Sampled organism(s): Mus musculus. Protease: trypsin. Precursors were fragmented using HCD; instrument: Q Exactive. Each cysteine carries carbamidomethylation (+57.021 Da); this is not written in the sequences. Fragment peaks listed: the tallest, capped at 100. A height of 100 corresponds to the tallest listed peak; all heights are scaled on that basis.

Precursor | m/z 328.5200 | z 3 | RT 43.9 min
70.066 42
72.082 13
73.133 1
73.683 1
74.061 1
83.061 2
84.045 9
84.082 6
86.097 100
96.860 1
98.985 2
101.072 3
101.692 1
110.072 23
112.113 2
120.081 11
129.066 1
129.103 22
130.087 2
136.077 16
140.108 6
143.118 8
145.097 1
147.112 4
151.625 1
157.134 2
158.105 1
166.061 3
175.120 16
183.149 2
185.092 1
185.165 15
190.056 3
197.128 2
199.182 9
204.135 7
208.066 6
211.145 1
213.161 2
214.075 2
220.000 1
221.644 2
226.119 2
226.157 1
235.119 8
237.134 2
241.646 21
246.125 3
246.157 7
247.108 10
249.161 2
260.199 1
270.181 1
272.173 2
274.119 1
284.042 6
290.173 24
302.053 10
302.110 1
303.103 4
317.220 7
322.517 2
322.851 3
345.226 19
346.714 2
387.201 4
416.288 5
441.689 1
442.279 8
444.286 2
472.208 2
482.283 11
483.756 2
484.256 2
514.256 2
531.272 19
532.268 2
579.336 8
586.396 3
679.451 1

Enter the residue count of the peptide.
The peptide is 8 residues long.

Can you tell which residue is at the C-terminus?
Arginine, symbol R.

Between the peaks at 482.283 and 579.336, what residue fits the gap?
The spacing of 97.053 matches proline (P), whose residue mass is 97.053.

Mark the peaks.
y1 +R	175.12
y2 +A	246.16
y3 +V	345.23
y4 +H	482.28
y4^2+	241.65
y5 +P	579.34
y5^2+	290.17
y6^2+ +L	346.71
b2-18	274.12
b3-18	387.20
b4-18	484.26
a1	101.07
precursor-18^3+	322.52
int. LP-28	183.15
int. LP	211.15
int. PH	235.12
int. HV	237.13
imm P	70.07
imm V	72.08
imm Q-17	84.05
imm L/I	86.10
imm H	110.07
imm Y	136.08
precursor-18^3+ 13C	322.85

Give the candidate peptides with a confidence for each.
QYLPHVAR
Conf.: confident

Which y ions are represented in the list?
y1, y2, y3, y4, y5 and y6.